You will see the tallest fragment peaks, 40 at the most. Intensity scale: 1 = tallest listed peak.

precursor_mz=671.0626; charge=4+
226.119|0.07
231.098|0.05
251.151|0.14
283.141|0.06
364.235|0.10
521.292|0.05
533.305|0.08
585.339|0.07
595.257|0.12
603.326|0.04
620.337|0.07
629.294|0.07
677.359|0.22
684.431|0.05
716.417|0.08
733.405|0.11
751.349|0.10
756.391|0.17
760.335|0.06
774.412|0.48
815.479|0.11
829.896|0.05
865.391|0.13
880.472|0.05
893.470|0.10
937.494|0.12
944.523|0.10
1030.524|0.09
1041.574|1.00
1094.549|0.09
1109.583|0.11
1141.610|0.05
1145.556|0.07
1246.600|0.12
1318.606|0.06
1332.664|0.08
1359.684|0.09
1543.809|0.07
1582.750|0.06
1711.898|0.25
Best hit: YKDTFVDGIDKDANSFNGVMDAMK
P(correct): 60%
Neutral mass: 2680.221 Da
Assignments: 865.391 [y8], 595.257 [y5], 751.349 [y7], 1582.750 [b14]
Probably co-isolated: LGQPALALTDHGNMFGVLR/3 at m/z 670.69, with 893.470 [y8], 1030.524 [y9], 1145.556 [y10], 1246.600 [y11], 1359.684 [y12], 1543.809 [y14], 1711.898 [y16]

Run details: The protein sample was treated with trypsin for digestion. Source instrument: Q Exactive.